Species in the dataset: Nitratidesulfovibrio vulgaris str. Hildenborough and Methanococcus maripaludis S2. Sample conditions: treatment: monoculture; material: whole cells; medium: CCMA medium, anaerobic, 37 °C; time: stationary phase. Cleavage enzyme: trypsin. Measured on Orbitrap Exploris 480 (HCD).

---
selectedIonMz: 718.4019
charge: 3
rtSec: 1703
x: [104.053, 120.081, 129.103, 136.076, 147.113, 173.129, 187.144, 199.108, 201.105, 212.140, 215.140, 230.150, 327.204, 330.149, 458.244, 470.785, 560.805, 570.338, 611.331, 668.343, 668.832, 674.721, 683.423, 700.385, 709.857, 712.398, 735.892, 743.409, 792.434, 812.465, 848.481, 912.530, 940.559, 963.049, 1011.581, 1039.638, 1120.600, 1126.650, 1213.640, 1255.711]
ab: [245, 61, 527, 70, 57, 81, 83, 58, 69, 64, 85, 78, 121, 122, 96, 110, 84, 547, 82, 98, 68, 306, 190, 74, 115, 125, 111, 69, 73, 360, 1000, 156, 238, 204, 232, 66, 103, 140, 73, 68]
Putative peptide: MPTKPLVMESVKEIPQLGR - 0.99
Modifications: none
Formula: C95H165N25O27S2
Calculated monoisotopic mass: 2152.1748 Da
Error: +4.2 ppm
Bonds covered: 12 of 18
Observed mass: 2152.184 Da
Termini: one end was not made by the enzyme
Matched peaks: y15++ 848.481, y5 570.338, y7 812.465, y18+++ 674.721, immonium M 104.053, y8 940.559, y18++ 1011.581, y17++ 963.049, y6 683.423, y16++ 912.530, y10 1126.650, precursor-H2O+++ 712.398, b3 330.149, internal PTK 327.204, b13++ 735.892, y8++ 470.785, b4 458.244, internal TK 230.150, b14++ 792.434, b11 1213.640, a2 201.105, y13++ 743.409, y11 1255.711, y9 1039.638, internal TK-H2O 212.140, internal PT 199.108